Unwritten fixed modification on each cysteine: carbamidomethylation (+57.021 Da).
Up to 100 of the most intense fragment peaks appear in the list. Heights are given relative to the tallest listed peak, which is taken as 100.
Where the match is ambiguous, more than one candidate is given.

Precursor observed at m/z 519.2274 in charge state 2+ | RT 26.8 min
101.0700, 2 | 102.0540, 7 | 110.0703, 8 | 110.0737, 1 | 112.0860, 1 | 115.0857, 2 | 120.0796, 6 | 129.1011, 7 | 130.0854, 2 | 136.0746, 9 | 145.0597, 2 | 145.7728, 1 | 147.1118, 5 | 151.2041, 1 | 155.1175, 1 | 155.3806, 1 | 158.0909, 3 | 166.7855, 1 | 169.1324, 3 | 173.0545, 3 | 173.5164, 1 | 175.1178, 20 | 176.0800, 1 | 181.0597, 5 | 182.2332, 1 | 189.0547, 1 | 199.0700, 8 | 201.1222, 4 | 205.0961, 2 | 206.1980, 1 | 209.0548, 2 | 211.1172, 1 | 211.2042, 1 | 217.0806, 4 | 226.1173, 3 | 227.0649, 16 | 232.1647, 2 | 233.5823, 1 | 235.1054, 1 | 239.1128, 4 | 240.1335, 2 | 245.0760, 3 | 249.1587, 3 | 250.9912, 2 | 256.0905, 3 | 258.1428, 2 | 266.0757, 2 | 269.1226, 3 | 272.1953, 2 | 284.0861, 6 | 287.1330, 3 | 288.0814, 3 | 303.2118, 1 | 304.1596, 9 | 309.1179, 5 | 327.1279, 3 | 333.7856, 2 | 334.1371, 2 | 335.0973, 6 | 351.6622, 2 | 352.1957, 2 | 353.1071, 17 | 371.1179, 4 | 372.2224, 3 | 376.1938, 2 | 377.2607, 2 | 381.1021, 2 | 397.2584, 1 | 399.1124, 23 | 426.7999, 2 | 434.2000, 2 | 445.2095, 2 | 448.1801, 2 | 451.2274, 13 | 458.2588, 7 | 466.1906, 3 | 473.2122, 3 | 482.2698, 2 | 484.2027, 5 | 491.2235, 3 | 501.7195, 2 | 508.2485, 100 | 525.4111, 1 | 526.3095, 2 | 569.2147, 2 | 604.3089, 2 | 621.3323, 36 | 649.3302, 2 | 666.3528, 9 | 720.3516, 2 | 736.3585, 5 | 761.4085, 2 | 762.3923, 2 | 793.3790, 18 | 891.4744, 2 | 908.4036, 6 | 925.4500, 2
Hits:
1. EDGDIGFER	near certain
Matched intensity: 60% | Backbone bonds with an ion: 8 of 8 | Protein: Deoxyguanosinetriphosphate triphosphohydrolase (Fjoh_1521, A5FJS0) | Position in protein: 233-241 | Protein's organism: Flavobacterium johnsoniae | Measured neutral mass: 1036.440 Da
Fragment ions:
508.25,y4
621.33,y5
399.11,b4-H2O
175.12,y1
793.38,y7
227.06,b2-H2O
451.23,y3
304.16,y2
102.05,a1
120.08,imm F
284.09,b3-H2O
908.40,y8
736.36,y6
217.08,a2
173.05,internal-DG
288.08,internal-DGD
287.13,y2-NH3
245.08,b2
491.22,y4-NH3
158.09,y1-NH3
434.20,y3-NH3
604.31,y5-NH3
569.21,b6-H2O
145.06,internal-DG-CO
205.10,internal-GF
334.14,internal-GFE
112.09,imm R-NH3

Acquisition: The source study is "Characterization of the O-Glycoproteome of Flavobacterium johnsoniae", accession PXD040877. The biological material was derived from Flavobacterium johnsoniae UW101. Conditions of this sample: strain: UW101; material: soluble fraction; extract: SDS-PAGE gel bands, trypsin digest. Cleavage enzyme: trypsin. Mass spectrometer: Orbitrap Fusion Lumos.